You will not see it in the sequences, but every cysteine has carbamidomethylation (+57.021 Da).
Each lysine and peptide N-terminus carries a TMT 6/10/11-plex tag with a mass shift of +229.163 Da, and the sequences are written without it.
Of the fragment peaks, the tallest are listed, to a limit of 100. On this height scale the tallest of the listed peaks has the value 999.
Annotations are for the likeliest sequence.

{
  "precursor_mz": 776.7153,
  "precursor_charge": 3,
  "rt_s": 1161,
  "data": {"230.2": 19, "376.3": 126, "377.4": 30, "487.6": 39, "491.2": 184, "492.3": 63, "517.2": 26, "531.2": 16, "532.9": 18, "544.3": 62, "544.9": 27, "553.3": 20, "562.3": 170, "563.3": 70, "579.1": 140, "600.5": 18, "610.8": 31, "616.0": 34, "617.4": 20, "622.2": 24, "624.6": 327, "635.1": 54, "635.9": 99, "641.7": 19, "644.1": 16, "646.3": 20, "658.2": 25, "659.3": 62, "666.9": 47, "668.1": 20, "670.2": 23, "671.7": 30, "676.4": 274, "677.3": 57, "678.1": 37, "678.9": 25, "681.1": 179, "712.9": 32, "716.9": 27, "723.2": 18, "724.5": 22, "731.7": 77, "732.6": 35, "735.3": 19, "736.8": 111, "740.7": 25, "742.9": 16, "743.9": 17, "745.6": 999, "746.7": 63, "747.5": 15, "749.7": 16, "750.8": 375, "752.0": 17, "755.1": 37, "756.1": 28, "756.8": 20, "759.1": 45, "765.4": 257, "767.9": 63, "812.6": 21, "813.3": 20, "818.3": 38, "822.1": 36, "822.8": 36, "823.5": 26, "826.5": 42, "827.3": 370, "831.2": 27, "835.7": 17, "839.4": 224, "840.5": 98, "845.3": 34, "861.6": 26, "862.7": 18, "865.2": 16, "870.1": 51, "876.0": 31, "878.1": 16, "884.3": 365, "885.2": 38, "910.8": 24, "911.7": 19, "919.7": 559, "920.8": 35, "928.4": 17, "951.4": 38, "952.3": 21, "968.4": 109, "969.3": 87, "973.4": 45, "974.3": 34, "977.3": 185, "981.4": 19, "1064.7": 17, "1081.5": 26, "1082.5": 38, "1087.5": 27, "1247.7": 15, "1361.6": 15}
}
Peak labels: y1 +K = 376.3, y2 +D = 491.2, y3 +A = 562.3, y4 +N = 676.4, y5 +Y = 839.4, y6 +E = 968.4, y7 +L = 1081.5, b5 = 845.3, b6 +Q = 973.4, b7 +N = 1087.5, b8^2+ +C = 624.6, b9^2+ +L = 681.1, b10^2+ +E = 745.6, b12^2+ +YN = 884.3, b13^2+ +A = 919.7, b14^2+ +D = 977.3, y4-NH3 = 659.3, y6-NH3 = 951.4, b10-NH3^2+ or b10-H2O^2+ = 736.8, b11^2+ or b5-H2O = 827.3, y1 M+1 = 377.4, y2 M+1 = 492.3, y3 M+1 = 563.3, y4 M+1 = 677.3, y5 M+1 = 840.5, y6-NH3 M+1 = 952.3, b6 M+1 = 974.3
Match: HYSDLQNCLEYNADK
Estimated confidence: 99%
Mods: only the fixed ones | Elemental formula: C95[13C]8H156N24[15N]2O33S | Error: -0.7 ppm | Matched intensity: 62% | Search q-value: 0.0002 | Taxon: Mus musculus | Order taken from the database: H1-L5

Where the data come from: Organism of origin: Mus musculus. Sample conditions: material: liver; strain: Collaborative Cross inbred strains (mixed); mixed: 10 Collaborative Cross mice of both sexes plus pooled reference channel. Cleavage enzyme: trypsin. Measured on Orbitrap Fusion Lumos (CID). MS2 resolution: low (0.5 m/z tolerance).